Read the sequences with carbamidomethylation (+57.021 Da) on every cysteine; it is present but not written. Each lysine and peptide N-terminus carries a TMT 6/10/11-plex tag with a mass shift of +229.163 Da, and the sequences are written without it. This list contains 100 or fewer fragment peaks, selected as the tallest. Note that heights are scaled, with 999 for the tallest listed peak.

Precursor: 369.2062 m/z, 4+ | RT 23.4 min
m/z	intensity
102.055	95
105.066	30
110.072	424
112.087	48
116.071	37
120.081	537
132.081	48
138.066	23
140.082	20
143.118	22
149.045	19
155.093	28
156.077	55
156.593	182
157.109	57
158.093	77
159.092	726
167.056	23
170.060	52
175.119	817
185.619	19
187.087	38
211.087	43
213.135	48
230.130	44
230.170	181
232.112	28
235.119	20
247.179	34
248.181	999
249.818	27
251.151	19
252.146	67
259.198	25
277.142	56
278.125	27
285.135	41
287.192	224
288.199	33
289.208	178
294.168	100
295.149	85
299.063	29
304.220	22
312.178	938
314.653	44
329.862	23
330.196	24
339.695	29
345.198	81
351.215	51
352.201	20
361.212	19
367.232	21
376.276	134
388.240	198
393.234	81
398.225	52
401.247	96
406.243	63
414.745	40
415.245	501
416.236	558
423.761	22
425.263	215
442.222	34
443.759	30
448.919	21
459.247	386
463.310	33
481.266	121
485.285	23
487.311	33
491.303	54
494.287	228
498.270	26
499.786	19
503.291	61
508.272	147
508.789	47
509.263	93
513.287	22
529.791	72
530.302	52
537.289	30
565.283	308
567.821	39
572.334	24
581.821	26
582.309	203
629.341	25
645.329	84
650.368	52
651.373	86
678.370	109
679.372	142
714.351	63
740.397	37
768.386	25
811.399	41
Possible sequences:
#1 GEVGTYNVLHR, 50%
#2 GEVGTYNVHLR, 25%
The peaks leave doubt about the order of one residue pair.
Explained peaks, assuming the first: 102.055 = Imm-E | 110.072 = Imm-H | 112.087 = Imm-R-NH3 | 156.593 = y2++ | 157.109 = y1-H2O | 158.093 = y1-NH3 | 175.119 = y1 | 213.135 = y3++ | 230.170 = cleaved tag | 259.198 = a1 | 287.192 = b1 | 294.168 = y2-H2O | 295.149 = y2-NH3 | 312.178 = y2 | 388.240 = a2 | 398.225 = b2-H2O | 416.236 = b2 | 425.263 = y3 | 487.311 = a3 | 529.791 = y9++

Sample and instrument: The sample was prepared from Rattus norvegicus. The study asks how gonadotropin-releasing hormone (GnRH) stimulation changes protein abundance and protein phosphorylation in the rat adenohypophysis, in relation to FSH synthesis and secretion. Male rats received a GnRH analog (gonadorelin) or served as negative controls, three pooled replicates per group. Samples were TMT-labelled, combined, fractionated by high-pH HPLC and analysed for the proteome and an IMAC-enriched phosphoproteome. Recorded for this sample: material: adenohypophysis; multiplexed conditions: negative control and GnRH (gonadorelin) treated. Peptides were produced with trypsin as the protease. Spectra from Q Exactive HF, fragmentation method HCD.